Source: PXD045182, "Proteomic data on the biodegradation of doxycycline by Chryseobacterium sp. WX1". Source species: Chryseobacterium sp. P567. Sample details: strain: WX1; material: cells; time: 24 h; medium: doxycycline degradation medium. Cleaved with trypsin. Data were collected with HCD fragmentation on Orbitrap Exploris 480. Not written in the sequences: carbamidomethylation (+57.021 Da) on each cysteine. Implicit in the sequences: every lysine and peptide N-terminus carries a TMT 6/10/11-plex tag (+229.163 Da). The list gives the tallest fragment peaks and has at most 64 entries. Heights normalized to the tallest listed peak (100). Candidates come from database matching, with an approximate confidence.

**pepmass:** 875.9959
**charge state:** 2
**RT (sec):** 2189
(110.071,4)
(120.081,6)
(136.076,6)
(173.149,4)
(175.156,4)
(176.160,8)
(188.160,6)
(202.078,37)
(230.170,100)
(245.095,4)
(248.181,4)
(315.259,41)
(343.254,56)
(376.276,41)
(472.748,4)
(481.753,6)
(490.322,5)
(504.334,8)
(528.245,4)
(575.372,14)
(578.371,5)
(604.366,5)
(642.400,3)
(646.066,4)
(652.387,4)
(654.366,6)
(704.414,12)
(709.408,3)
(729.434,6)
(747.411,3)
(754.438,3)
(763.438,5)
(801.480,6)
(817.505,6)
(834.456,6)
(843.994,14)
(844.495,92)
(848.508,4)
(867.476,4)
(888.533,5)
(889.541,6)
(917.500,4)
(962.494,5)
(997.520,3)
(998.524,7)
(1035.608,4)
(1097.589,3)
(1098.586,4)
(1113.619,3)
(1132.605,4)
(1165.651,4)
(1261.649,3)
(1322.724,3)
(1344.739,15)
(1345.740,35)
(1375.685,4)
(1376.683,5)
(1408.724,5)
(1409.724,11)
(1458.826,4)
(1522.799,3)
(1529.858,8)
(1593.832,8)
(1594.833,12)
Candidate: LPM(+15.99)EFAIEAQK, probability 0.99
Chemical formula: C74[13C]8H133N15[15N]2O22S; Error: +1.8 ppm; Matched intensity: 46%; Bonds covered: 8 of 10; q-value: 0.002; Precursor neutral mass: 1749.977 Da; Residues the ladder does not order: P2-E4
Marked peaks: cleaved tag 230.170; b1 343.254; a1 315.259; y1 376.276; y10-CH4SO 1344.739; y3 575.372; precursor-CH4SO^2 843.994; y4 704.414; y2 504.334; immonium F 120.081; y5 817.505; y6 888.533; y10 1408.724; y7 1035.608; precursor-NH3^2 867.476; b4-CH4SO 652.387